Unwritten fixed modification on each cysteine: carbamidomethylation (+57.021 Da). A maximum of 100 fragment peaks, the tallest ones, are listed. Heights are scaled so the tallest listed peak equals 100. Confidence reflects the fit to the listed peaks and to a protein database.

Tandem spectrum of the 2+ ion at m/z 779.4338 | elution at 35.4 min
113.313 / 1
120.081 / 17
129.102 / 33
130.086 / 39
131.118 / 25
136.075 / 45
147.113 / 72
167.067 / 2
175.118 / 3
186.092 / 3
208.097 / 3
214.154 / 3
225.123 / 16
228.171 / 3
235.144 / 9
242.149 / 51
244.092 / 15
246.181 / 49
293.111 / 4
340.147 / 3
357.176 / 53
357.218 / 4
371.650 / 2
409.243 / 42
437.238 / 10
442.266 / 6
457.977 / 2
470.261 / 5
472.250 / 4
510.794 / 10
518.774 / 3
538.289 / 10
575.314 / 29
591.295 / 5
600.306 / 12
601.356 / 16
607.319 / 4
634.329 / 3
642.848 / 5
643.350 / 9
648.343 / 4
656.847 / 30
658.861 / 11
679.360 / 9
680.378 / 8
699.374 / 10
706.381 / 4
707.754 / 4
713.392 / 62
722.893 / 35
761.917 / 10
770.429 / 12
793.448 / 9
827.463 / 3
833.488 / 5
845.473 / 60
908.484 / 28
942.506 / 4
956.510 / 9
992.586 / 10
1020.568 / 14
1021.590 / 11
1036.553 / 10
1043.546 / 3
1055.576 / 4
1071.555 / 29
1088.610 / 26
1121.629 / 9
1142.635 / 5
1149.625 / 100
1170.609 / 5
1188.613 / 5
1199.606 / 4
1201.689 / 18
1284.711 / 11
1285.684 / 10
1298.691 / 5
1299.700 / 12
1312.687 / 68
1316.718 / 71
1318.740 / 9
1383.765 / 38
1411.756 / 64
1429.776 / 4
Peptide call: IQDISRPPLEYVK
Confidence: 99%
Mods: none | Chemical formula: C71H116N18O21 | Precursor mass error: -2.1 ppm | Intensity explained: 77% | Backbone bonds with an ion: 9 of 12 | Organism: Homo sapiens | Precursor neutral mass: 1556.853 Da
Explained peaks: 147.113 y1 | 246.181 y2 | 409.243 y3 | 538.289 y4 | 845.473 y7 | 1088.610 y9 | 1201.689 y10 | 1316.718 y11 | 658.861 y11++ | 722.893 y12++ | 242.149 b2 | 357.176 b3 | 470.261 b4 | 713.392 b6 | 510.794 b9++ | 1149.625 b10 | 575.314 b10++ | 1312.687 b11 | 656.847 b11++ | 1411.756 b12 | 706.381 b12++ | 129.102 y1-H2O | 130.086 y1-NH3 | 228.171 y2-H2O | 827.463 y7-H2O | 1299.700 y11-NH3 | 225.123 b2-NH3 | 340.147 b3-NH3 | 214.154 a2 | 442.266 a4 | 1121.629 a10 | 1383.765 a12 | 770.429 precursor-H2O++ | 244.092 internal QD | 293.111 internal EY | 437.238 internal PPLE | 472.250 internal DISR | 600.306 internal PPLEY | 699.374 internal PPLEYV | 136.075 imm. Y

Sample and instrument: Organism: Homo sapiens. The fragments were produced by HCD.